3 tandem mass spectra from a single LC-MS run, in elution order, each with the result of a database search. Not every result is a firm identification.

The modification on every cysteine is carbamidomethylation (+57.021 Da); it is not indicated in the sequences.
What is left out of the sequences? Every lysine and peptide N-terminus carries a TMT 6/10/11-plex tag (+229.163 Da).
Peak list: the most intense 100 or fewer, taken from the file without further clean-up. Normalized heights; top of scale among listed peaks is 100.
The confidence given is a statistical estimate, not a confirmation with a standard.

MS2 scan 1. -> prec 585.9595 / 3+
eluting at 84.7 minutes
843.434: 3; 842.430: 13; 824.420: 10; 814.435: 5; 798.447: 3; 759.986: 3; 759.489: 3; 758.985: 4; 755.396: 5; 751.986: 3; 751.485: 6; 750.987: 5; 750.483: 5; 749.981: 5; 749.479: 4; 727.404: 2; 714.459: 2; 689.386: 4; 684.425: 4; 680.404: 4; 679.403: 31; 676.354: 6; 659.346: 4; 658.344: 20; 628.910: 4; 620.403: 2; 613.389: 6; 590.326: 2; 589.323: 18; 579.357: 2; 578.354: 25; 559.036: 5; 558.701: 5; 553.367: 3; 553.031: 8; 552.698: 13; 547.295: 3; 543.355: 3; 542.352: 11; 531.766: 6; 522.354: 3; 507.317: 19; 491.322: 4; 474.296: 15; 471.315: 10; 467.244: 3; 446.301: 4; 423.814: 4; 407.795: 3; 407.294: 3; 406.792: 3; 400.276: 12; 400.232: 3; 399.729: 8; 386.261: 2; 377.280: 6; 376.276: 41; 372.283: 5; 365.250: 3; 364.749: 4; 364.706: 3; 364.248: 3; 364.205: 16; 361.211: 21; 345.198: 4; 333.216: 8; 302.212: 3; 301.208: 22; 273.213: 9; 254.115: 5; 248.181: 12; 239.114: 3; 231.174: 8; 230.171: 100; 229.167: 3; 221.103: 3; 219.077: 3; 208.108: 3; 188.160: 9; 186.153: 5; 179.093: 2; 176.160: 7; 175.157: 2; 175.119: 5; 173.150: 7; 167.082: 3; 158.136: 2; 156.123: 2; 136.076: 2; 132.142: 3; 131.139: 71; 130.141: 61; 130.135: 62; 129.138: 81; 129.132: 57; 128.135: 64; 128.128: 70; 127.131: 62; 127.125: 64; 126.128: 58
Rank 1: MLDS(+79.97)PSHTAMK
How sure: 60%
Runners-up: MLDSPS(+79.97)HTAMK, 40%
The fragments leave the site open.
Organism: Mus musculus
Peaks accounted for (best match):
- intact tag, 230.17
- reporter ion, 129.14
- reporter ion, 131.14
- reporter ion, 128.13
- reporter ion, 127.13
- reporter ion, 128.14
- reporter ion, 127.13
- reporter ion, 130.14
- reporter ion, 130.14
- reporter ion, 126.13
- reporter ion, 129.13
- y1, 376.28
- y4, 679.40
- y3, 578.35
- b1, 361.21
- b4-H3PO4, 658.34
- y2, 507.32
- b3, 589.32
- b2, 474.30
- b6-H3PO4, 842.43
- intact tag isotope, 231.17
- a1, 333.22
- y5-H2O++, 399.73
- y1 isotope, 377.28
- b5-H3PO4, 755.40
- y4 isotope, 680.40
- b4-H3PO4 isotope, 659.35
- a2, 446.30
- b6-H3PO4 isotope, 843.43
- reporter ion isotope, 132.14
- y5-H2O, 798.45
- y5-H2O++ isotope, 400.23
- y3 isotope, 579.36
- b3 isotope, 590.33

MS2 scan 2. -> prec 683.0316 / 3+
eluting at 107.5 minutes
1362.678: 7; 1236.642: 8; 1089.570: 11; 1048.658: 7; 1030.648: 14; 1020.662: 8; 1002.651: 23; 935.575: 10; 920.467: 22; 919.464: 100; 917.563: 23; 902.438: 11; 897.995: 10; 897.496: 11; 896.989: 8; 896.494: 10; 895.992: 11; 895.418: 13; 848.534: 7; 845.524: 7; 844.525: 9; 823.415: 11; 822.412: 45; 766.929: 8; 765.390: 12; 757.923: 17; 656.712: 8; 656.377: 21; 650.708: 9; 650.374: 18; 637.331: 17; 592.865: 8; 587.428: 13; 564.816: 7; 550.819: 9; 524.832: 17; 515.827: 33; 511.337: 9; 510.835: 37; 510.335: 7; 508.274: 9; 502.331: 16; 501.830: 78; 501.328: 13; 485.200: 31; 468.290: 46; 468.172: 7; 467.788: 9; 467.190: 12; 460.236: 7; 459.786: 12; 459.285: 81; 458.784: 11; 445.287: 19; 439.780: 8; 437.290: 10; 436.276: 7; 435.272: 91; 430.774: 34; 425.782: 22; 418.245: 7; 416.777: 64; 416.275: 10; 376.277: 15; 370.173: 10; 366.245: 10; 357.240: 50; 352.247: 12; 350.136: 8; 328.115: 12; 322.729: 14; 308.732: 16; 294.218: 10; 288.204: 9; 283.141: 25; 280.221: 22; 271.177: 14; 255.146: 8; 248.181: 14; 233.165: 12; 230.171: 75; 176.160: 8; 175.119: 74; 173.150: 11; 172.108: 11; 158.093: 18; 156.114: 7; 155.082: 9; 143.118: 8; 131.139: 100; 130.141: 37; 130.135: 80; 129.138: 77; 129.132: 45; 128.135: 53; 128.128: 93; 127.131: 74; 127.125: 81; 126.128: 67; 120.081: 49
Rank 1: KGS(+79.97)FGLPGQSDFLR
How sure: 99%
Formula: C84[13C]8H146N21[15N]2O27P | Organism: Mus musculus | Order not shown by the fragments: S10-D11
Peaks accounted for:
- reporter ion, 131.14
- y8, 919.46
- reporter ion, 128.13
- y3, 435.27
- b5-H3PO4++, 459.29
- reporter ion, 127.13
- reporter ion, 130.14
- reporter ion, 129.14
- intact tag, 230.17
- y1, 175.12
- reporter ion, 127.13
- reporter ion, 126.13
- reporter ion, 128.14
- b3-H3PO4++, 357.24
- imm F, 120.08
- y7, 822.41
- reporter ion, 129.13
- reporter ion, 130.14
- b4-H3PO4++, 430.77
- b6-H3PO4++, 515.83
- int. PGQSD, 485.20
- int. PGQ, 283.14
- b5-H3PO4, 917.56
- y8 isotope, 920.47
- p-H3PO4+++, 650.37
- y1-NH3, 158.09
- b11-H3PO4++, 757.92
- y5, 637.33
- b2++, 322.73
- b6-H3PO4, 1030.65
- y2-NH3, 271.18
- b1, 587.43
- b5-H3PO4++ isotope, 459.79
- y6, 765.39
- y8-NH3, 902.44
- y10, 1089.57
- y7 isotope, 823.42
- int. PGQS, 370.17
- b1++, 294.22
- b5++, 508.27
- int. PG, 155.08
- p-H3PO4+++ isotope, 650.71
- y2, 288.20
- int. SDF, 350.14
- b8-H3PO4++, 592.87
- y11, 1236.64
- y8++, 460.24
- y13-H3PO4, 1362.68
- y3 isotope, 436.28
- b6++, 564.82
- y3-NH3, 418.25

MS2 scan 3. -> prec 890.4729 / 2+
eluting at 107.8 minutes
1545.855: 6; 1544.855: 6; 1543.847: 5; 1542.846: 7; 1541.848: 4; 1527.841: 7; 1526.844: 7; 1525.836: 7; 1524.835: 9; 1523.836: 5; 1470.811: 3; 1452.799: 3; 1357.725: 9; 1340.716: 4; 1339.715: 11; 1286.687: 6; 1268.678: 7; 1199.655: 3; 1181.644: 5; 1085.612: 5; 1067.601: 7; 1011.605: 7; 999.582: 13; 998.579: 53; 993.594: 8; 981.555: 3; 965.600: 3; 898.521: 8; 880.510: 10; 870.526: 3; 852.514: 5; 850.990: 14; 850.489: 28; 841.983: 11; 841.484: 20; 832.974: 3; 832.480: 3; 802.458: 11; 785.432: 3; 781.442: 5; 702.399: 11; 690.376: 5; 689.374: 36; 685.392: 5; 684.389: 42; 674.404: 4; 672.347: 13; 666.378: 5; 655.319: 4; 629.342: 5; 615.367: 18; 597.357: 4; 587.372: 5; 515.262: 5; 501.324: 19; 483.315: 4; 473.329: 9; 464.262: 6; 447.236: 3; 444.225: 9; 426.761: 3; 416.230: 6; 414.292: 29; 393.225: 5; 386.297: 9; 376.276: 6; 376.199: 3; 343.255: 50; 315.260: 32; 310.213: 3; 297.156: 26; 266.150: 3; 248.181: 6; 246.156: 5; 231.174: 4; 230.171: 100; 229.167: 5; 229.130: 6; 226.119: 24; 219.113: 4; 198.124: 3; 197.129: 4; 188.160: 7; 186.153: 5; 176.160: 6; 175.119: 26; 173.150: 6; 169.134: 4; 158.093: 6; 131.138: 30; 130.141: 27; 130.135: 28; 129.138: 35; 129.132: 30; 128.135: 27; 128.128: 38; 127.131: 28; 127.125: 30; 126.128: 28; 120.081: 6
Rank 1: LASNS(+79.97)PVLPQAFAR
How sure: 99%
Formula: C74[13C]4H128N20[15N]O24P | Organism: Mus musculus | Order not shown by the fragments: P6-V7, P9-Q10
Peaks accounted for:
- intact tag, 230.17
- y9, 998.58
- b1, 343.26
- b5-H3PO4, 684.39
- reporter ion, 128.13
- y6, 689.37
- reporter ion, 129.14
- a1, 315.26
- reporter ion, 131.14
- reporter ion, 127.13
- reporter ion, 129.13
- b2, 414.29
- reporter ion, 130.14
- reporter ion, 126.13
- reporter ion, 127.13
- reporter ion, 128.14
- reporter ion, 130.14
- int. PQA, 297.16
- y1, 175.12
- int. PQ, 226.12
- p-H3PO4++, 841.48
- b3, 501.32
- b4, 615.37
- y9 isotope, 999.58
- y6-NH3, 672.35
- y7, 802.46
- y13-H3PO4, 1339.72
- p-H3PO4++ isotope, 841.98
- b7-H3PO4, 880.51
- int. PQAF, 444.23
- a2, 386.30
- a3, 473.33
- b8-H3PO4, 993.59
- y12-H3PO4, 1268.68
- y10-H3PO4, 1067.60
- y4, 464.26
- y1-NH3, 158.09
- y2-NH3, 229.13
- imm F, 120.08
- b5-H3PO4 isotope, 685.39
- y6 isotope, 690.38
- a4, 587.37
- int. PQAFA, 515.26
- y11-H3PO4, 1181.64
- b6-H3PO4, 781.44
- y2, 246.16
- y3, 393.23
- int. PV, 197.13
- y13-H3PO4 isotope, 1340.72
- int. PV-CO, 169.13
- b4-H2O, 597.36
- intact tag isotope, 231.17
- b3-H2O, 483.32
- int. AF, 219.11
- int. PQ-CO, 198.12
- y3-NH3, 376.20
- y7-NH3, 785.43
- y9-NH3, 981.56
- int. PVL, 310.21
- y4-NH3, 447.24

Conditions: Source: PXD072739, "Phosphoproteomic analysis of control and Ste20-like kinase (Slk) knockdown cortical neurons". The specimen is from Mus musculus. The study asks which phosphorylation sites in mouse cortical neurons depend on the kinase SLK. Cultured neurons were transduced with control or shRNA against Slk lentivirus (5 replicates each), TMT10plex-labelled, combined, phospho-enriched and fractionated, so each run holds all conditions mixed. Experimental condition: material: cultured cortical neurons; time: 14-15 days in vitro; medium: Basal Medium Eagle with B-27, FBS, glucose, L-glutamine; extract: phosphopeptide enrichment; mixed conditions: control vector (channels 126-128C) and Slk knockdown shRNA (channels 129N-131). The digest was prepared with trypsin. Which instrument and fragmentation? Q Exactive and HCD.